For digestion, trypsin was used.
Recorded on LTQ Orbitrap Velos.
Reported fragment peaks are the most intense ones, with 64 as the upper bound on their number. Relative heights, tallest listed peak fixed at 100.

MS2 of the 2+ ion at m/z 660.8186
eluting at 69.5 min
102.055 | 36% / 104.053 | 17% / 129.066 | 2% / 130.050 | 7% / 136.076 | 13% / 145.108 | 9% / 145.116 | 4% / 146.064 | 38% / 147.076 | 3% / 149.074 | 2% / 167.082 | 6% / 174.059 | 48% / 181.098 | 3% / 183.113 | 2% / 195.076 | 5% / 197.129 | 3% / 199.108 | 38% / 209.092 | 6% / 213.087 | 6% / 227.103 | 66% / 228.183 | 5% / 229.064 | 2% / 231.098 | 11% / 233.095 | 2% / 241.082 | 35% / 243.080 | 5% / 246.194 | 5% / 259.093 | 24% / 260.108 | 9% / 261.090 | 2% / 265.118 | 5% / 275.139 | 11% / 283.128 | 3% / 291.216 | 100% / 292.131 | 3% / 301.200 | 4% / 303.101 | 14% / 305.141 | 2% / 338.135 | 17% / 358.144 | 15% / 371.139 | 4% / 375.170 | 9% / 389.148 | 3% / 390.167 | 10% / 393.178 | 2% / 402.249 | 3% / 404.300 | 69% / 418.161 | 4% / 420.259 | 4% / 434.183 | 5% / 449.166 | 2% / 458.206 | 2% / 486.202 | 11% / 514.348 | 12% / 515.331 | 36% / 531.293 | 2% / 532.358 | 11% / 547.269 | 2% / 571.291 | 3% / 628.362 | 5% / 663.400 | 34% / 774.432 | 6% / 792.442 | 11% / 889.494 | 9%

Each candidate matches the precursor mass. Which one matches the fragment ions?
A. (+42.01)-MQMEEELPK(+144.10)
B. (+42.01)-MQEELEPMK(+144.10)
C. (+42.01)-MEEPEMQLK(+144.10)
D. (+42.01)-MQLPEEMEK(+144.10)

Pick C, (+42.01)-MEEPEMQLK(+144.10).

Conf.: 0.99
Identified fragments: y1+ = 291.216 | y2+ = 404.300 | internal EP = 227.103 | b1+ = 174.059 | a1+ = 146.064 | internal EP-CO = 199.108 | y3-NH3+ = 515.331 | E immonium = 102.055 | internal EE-H2O = 241.082 | y4+ = 663.400 | internal EE = 259.093 | M immonium = 104.053 | internal PEM = 358.144 | b2+ = 303.101 | y3-H2O+ = 514.348 | internal PEMQ = 486.202 | internal EE-CO = 231.098 | y5+ = 792.442 | y3+ = 532.358 | y6+ = 889.494 | internal MQ = 260.108 | internal EP-H2O = 209.092 | y5-H2O+ = 774.432 | internal EM-H2O = 243.080 | internal EMQ-H2O = 371.139 | internal EMQ = 389.148 | internal EM = 261.090 | internal EM-CO = 233.095